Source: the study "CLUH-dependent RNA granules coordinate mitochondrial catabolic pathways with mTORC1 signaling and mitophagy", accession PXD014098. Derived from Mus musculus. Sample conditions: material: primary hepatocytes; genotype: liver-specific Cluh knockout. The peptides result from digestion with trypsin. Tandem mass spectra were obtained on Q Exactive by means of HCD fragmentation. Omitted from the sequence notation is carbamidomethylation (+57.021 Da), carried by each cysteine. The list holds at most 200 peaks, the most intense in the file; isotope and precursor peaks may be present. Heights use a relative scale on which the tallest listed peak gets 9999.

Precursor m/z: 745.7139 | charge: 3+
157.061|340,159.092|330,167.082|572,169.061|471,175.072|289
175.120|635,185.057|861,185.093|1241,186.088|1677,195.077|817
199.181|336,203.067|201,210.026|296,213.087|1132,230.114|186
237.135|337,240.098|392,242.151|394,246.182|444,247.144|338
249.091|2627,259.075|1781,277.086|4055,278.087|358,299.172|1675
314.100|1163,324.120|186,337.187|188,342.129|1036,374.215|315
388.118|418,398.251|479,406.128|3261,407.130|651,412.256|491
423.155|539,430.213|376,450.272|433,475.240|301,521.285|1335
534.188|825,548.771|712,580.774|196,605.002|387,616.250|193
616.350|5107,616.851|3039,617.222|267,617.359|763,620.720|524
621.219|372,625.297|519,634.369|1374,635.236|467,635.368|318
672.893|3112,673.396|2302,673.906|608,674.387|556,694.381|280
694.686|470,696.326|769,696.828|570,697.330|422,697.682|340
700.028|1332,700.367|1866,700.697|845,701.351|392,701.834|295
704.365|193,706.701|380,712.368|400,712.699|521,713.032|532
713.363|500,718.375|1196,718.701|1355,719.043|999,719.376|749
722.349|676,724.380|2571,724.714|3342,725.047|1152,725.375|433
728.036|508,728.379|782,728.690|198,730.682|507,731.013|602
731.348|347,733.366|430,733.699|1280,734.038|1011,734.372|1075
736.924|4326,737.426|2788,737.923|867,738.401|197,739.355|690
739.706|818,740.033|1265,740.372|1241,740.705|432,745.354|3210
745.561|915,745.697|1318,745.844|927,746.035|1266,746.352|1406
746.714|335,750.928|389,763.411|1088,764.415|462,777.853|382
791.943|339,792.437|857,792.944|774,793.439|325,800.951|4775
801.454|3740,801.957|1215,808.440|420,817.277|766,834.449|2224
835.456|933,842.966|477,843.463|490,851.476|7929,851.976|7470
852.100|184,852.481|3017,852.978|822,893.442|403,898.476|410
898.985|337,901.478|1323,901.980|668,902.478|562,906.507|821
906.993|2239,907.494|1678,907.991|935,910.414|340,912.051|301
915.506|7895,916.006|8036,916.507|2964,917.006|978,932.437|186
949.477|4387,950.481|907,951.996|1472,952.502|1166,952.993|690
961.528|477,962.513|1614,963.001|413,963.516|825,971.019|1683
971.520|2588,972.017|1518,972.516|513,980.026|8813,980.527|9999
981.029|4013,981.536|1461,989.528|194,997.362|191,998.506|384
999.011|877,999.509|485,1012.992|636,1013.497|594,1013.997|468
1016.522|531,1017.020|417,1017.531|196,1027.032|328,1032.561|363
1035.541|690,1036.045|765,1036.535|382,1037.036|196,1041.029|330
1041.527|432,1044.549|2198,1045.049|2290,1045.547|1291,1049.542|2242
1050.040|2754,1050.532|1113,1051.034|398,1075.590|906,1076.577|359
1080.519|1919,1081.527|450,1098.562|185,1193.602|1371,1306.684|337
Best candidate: M(ox)EEQTQQIRLQAEIFQAR - 99%
Mods: oxidation on M1; Formula: C94H155N29O32S; Monoisotopic mass: 2234.1114 Da; Mass error: +3.8 ppm; Matched intensity: 65%; Bond coverage: 16 of 17; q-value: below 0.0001; Source protein: Apolipoprotein E (Apoe, P08226); Measured neutral mass: 2234.120 Da; Order not shown by the fragments: Q16-A17
Assigned peaks: y1 = 175.120; b2-CH4SO = 213.087; QT internal = 230.114; QI internal = 242.151; a2 = 249.091; b2-H2O = 259.075; b2 = 277.086; b2 isotope = 278.087; b3-CH4SO = 342.129; y3 = 374.215; b3-H2O = 388.118; QIR internal = 398.251; b3 = 406.128; b3 isotope = 407.130; y4 = 521.285; b4 = 534.188; b9^2+ = 580.774; y10^2+ = 616.350; y10^2+ isotope = 616.851; b5-H2O = 617.222; y10^2+ 2nd isotope = 617.359; y5 = 634.369; b5 = 635.236; y5 isotope = 635.368; y11^2+ = 672.893; y11^2+ isotope = 673.396; b11^2+ = 701.351; parent-CH4SO^3+ = 724.380; parent-CH4SO^3+ isotope = 724.714; parent-CH4SO^3+ 2nd isotope = 725.047; parent-CH4SO^3+ 3rd isotope = 725.375; y12^2+ = 736.924; y12^2+ isotope = 737.426; y12^2+ 2nd isotope = 737.923; parent-H2O^3+ = 739.706; parent-NH3^3+ = 740.033; parent-NH3^3+ isotope = 740.372; parent-NH3^3+ 2nd isotope = 740.705; y6 = 763.411; y6 isotope = 764.415; y13-H2O^2+ = 791.943; y13-NH3^2+ = 792.437; y13-NH3^2+ isotope = 792.944; y13^2+ = 800.951; y13^2+ isotope = 801.454; y13^2+ 2nd isotope = 801.957; y7 = 834.449; y7 isotope = 835.456; y14-NH3^2+ = 842.966; y14-NH3^2+ isotope = 843.463; y14^2+ = 851.476; y14^2+ isotope = 851.976; y14^2+ 2nd isotope = 852.481; y14^2+ 3rd isotope = 852.978; y15-H2O^2+ = 906.507; y15-NH3^2+ = 906.993; y15-NH3^2+ isotope = 907.494; y15-NH3^2+ 2nd isotope = 907.991; y15^2+ = 915.506; y15^2+ isotope = 916.006; y15^2+ 2nd isotope = 916.507; y15^2+ 3rd isotope = 917.006; y8 = 962.513; y8 isotope = 963.516; y16-H2O^2+ = 971.019; y16-NH3^2+ = 971.520; y16-NH3^2+ isotope = 972.017; y16-NH3^2+ 2nd isotope = 972.516; y16^2+ = 980.026; y16^2+ isotope = 980.527; y16^2+ 2nd isotope = 981.029; y16^2+ 3rd isotope = 981.536; y17-H2O^2+ = 1035.541; y17-H2O^2+ isotope = 1036.045; y17^2+ = 1044.549; y17^2+ isotope = 1045.049; y17^2+ 2nd isotope = 1045.547; y9 = 1075.590
Probably mixed in: GQILMPNIGYGSNK (2+, m/z 746.39): b2 = 186.088; b3 = 299.172; b4 = 412.256; y6 = 625.297; y9 = 949.477; y10 = 1080.519; y11 = 1193.602; y12 = 1306.684